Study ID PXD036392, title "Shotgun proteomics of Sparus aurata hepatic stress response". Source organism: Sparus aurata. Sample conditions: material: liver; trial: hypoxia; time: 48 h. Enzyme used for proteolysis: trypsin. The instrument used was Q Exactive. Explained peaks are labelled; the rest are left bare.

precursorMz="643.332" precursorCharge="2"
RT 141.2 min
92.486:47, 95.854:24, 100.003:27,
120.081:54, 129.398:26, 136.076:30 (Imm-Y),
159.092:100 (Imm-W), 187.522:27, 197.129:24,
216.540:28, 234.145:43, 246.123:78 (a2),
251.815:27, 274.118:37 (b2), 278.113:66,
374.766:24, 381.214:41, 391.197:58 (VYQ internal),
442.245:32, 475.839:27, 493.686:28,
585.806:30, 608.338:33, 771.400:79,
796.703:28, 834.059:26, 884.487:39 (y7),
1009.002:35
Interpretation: WSQAIYVYQK (prob. 0.60)